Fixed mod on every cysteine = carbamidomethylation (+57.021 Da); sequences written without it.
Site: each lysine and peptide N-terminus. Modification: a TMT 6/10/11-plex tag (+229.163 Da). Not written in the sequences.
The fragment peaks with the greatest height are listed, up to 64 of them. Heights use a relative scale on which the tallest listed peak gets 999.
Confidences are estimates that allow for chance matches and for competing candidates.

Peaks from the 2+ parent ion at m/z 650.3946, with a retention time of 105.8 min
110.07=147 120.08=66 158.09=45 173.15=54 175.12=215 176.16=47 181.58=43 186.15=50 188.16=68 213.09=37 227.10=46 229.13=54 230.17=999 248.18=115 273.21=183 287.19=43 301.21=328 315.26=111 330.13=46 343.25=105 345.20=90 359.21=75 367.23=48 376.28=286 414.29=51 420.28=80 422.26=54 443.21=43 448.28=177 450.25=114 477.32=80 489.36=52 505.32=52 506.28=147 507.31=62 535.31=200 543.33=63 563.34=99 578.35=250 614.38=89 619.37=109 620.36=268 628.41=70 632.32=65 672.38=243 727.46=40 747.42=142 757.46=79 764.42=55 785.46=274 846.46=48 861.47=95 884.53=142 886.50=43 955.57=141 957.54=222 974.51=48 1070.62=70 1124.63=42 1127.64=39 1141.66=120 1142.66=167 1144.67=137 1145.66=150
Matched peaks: 175.12 y1 +R, 628.41 y6, 757.46 y7 +E, 886.50 y8 +E, 957.54 y9 +A, 343.25 b1 +I, 414.29 b2 +A, 543.33 b3 +E, 672.38 b4 +E, 785.46 b5 +L, 884.53 b6 +V, 955.57 b7 +A, 158.09 y1-NH3, 229.13 y2-NH3, 315.26 a1, 330.13 internal-AEE, 443.21 internal-AEEL, 230.17 tag ion
Rank 1: IAEELVAVAR [0.99]
Modified residues: only the fixed ones
Formula: C55[13C]4H103N14[15N]O17
Monoisotopic mass: 1298.7761 Da
Precursor mass error: -1.1 ppm
Intensity explained: 38%
Bond coverage: 8 of 9
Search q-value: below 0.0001
Protein's organism: Mus musculus
Order taken from the database: V8-A9

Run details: The sample derives from Mus musculus. Sample details: strain: C57BL/6J background; material: hippocampus; time: postnatal day 20; extract: total proteome (phospho-enrichment flow-through), high-pH reversed-phase fraction; tmt mix: 5 control and 5 Ndr1/2 double knockout hippocampi; fraction: high-pH fraction 4. Proteins were proteolysed with trypsin. Tandem mass spectra were obtained on Orbitrap Eclipse by means of HCD fragmentation.